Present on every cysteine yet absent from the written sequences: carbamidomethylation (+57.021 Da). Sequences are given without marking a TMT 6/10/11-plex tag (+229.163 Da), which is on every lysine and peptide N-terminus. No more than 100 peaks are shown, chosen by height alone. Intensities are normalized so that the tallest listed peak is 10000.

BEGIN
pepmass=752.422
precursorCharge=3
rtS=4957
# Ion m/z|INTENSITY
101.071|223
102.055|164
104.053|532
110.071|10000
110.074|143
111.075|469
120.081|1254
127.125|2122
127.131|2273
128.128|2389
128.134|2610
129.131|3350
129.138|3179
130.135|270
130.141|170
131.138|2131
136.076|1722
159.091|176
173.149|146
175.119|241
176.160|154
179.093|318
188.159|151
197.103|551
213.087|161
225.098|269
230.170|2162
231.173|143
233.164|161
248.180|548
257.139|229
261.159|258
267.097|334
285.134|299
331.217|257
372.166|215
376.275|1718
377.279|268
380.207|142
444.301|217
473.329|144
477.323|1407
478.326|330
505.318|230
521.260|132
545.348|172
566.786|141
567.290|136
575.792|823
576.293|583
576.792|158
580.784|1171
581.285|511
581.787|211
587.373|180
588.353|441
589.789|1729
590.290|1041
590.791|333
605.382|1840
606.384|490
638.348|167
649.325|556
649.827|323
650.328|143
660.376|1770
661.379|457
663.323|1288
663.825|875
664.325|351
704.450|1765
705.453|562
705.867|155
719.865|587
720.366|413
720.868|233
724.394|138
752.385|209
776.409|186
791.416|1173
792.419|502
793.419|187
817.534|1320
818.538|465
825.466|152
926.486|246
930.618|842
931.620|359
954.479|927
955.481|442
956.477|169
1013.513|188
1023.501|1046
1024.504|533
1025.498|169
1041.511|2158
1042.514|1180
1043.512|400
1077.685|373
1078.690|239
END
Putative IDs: {"TLTDMYSHFLLVQTK": "99%"}
Formula: C98[13C]8H169N21[15N]2O28S | Bond coverage: 14 of 14 | Neutral mass: 2254.244 Da
Marked peaks:
immonium H	110.07
tag reporter	129.13
tag reporter	129.14
tag reporter	128.13
tag reporter	128.13
tag reporter	127.13
whole tag	230.17
b7	1041.51
tag reporter	131.14
tag reporter	127.13
y3	605.38
b4	660.38
y4	704.45
b8++	589.79
immonium Y	136.08
y1	376.28
y2	477.32
y5	817.53
b9++	663.32
immonium F	120.08
b7 M+1	1042.51
b5	791.42
b8-H2O++	580.78
b7-H2O	1023.50
b8++ M+1	590.29
b6	954.48
b9++ M+1	663.83
y6	930.62
b10++	719.87
y4 M+1	705.45
SH-CO internal	197.10
b7-H2O M+1	1024.50
immonium M	104.05
b8-H2O++ M+1	581.29
b5 M+1	792.42
y3 M+1	606.38
immonium H M+1	111.08
y5 M+1	818.54
b4 M+1	661.38
b6 M+1	955.48
y3-NH3	588.35
b10++ M+1	720.37
b7 M+2	1043.51
y7	1077.69
y6 M+1	931.62
b9++ M+2	664.33
b8++ M+2	590.79
y2 M+1	478.33
HF internal	285.13
tag reporter	130.14
SH internal	225.10
y1 M+1	377.28
FL internal	261.16
b1	331.22
a6	926.49
y7 M+1	1078.69
b10++ M+2	720.87
HF-CO internal	257.14
immonium Q	101.07
b2	444.30
SHF internal	372.17
b8-H2O++ M+2	581.79
a7	1013.51
b5 M+2	793.42
b11++	776.41
y3-H2O	587.37
b3	545.35
tag reporter	130.14
b6 M+2	956.48
FL-CO internal	233.16
whole tag M+1	231.17

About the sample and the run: The sample material stems from Oreochromis niloticus niloticus. Sample details: fraction: 10. The proteins had been digested by trypsin. How were the spectra acquired? On Q Exactive, using HCD.